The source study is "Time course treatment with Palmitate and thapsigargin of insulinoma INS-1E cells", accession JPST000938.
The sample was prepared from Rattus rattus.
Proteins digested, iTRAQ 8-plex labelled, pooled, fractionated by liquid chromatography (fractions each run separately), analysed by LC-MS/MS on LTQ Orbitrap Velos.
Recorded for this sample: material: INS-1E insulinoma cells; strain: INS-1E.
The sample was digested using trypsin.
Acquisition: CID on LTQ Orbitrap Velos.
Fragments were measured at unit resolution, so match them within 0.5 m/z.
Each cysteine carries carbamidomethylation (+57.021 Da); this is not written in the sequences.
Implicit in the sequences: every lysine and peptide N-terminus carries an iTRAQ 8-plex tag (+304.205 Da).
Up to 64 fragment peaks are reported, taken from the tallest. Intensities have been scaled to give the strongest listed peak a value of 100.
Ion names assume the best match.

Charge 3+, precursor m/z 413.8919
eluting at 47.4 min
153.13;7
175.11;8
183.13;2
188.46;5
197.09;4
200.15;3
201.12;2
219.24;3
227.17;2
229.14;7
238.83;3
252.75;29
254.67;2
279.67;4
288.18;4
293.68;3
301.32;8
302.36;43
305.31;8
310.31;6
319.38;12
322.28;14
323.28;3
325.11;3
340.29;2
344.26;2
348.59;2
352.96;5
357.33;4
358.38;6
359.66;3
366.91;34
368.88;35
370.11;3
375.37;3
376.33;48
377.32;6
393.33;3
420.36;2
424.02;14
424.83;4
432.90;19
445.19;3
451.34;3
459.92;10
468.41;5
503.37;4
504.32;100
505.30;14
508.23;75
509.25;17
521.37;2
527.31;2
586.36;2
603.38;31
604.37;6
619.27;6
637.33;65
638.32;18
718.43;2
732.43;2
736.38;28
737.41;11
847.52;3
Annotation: 175.11: y1, 322.28: y2, 393.33: y3, 197.09: y3(2+), 508.23: y4, 637.33: y5, 319.38: y5(2+), 736.38: y6, 368.88: y6(2+), 432.90: y7(2+), 376.33: b1, 504.32: b2, 252.75: b2(2+), 603.38: b3, 302.36: b3(2+), 732.43: b4, 366.91: b4(2+), 847.52: b5, 459.92: b6(2+), 619.27: y5-H2O, 377.32: b1 13C, 505.30: b2 13C, 509.25: y4 13C, 604.37: b3 13C, 638.32: y5 13C, 737.41: y6 13C
Match: AQVEDAFR (high, 99%)
Chemical formula: C47[13C]7H86N15[15N]O17
Calculated mass: 1238.6562 Da
Matched intensity: 81%
Measured neutral mass: 1238.654 Da
Residues the ladder does not order: none